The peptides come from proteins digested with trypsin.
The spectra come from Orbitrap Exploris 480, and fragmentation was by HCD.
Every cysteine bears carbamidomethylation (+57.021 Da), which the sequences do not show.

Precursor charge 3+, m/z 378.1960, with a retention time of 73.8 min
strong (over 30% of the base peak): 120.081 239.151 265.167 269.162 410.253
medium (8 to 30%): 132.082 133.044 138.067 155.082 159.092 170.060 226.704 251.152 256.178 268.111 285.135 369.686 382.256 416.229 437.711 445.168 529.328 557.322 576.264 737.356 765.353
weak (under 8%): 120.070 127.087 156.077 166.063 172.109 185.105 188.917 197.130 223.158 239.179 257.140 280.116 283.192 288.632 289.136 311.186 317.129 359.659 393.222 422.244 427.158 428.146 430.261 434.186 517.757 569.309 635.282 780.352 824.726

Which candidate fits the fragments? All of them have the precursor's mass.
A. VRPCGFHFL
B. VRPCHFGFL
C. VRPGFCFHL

C

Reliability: very high
Interpreted peaks:
120.081: imm(F)
127.087: int. PG-CO
133.044: imm(C(cam))
155.082: int. PG
239.151: b2-NH3
251.152: y2-H2O
256.178: b2
257.140: int. FH-CO
269.162: y2
285.135: int. FH
288.632: y4++
311.186: int. RPG
382.256: a4
393.222: b4-NH3
410.253: b4
416.229: y3
445.168: int. CFH
529.328: a5
557.322: b5
576.264: y4
780.352: y6